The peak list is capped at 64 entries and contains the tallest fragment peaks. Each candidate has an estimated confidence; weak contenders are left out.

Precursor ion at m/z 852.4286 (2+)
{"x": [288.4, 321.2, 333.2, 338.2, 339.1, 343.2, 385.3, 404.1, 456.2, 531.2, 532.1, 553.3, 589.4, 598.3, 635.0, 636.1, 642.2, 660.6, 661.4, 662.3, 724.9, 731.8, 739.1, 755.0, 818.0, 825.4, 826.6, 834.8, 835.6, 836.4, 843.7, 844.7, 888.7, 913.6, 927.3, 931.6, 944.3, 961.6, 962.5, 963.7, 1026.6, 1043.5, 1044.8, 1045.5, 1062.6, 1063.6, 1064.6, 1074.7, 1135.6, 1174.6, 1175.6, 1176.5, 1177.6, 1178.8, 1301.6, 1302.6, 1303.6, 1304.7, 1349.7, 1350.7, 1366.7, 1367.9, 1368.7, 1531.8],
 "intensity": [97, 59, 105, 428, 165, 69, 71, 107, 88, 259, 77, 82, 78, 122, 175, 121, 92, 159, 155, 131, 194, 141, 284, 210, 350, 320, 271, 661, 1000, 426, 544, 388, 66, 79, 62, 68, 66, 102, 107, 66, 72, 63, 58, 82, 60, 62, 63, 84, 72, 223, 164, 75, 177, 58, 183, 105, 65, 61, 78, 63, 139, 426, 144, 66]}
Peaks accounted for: {"338.2": "y2 +YR", "961.6": "y7", "1062.6": "y8 +T", "642.2": "b6", "1043.5": "b9 +THY", "1366.7": "b12 +HAD", "321.2": "y2-NH3", "1045.5": "y8-NH3", "1026.6": "b9-NH3", "1349.7": "b12-NH3", "843.7": "prec-H2O++", "1350.7": "b12-NH3 isotope"}
Candidate: LSLTLNTHYHADYR (good)
Formula: C76H114N22O23; Backbone bonds with an ion: 4 of 13; Protein match: Transcription regulatory protein SNF2 (SNF2, P22082); Location: 906-919; Protein's organism: Saccharomyces cerevisiae; Order not fixed by the main ion series: L1-N6, H8-Y9, H10-D12, Y13-R14

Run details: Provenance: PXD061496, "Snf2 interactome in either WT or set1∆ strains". The specimen is from Saccharomyces cerevisiae. Sample conditions: material: Snf2-GFP affinity purification; extract: GFP nanobody pull-down, in-gel trypsin digest. Proteolysis was carried out with trypsin. Spectra were acquired on Orbitrap Fusion. Expect fragment mass errors of up to 0.5 m/z.